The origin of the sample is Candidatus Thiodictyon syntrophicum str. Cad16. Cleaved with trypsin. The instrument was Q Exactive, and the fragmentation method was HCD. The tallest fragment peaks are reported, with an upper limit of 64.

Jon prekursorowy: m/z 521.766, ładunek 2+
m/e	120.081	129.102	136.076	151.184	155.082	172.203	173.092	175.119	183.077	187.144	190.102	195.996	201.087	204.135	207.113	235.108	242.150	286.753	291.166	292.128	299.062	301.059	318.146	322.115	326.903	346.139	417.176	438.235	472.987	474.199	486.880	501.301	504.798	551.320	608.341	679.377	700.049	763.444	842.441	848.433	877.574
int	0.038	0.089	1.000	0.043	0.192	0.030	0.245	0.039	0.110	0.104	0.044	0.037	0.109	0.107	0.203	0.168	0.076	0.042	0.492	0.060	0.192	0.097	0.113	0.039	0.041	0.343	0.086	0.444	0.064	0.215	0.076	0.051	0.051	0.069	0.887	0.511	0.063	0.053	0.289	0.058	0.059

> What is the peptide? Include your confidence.
EAYAGIFSGK
Estimated probability: 0.99

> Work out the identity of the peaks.
mz,ion
120.081,immonium F
129.102,y1-H2O
136.076,immonium Y
173.092,a2
183.077,b2-H2O
201.087,b2
204.135,y2
207.113,int(AY-CO)
235.108,int(AY)
242.150,int(AGI)
291.166,y3
292.128,int(YAG)
346.139,b3-H2O
417.176,b4-H2O
438.235,y4
474.199,b5-H2O
551.320,y5
608.341,y6
679.377,y7
842.441,y8

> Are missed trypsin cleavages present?
No missed cleavages.

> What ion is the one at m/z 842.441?
The peak at m/z 842.441 is y8: the last 8 residues (YAGIFSGK), charge 1+.

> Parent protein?
Phosphate-binding protein PstS (THSYN_30830, A0A2K8UII5), residues 126 to 135.

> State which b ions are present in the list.
b2.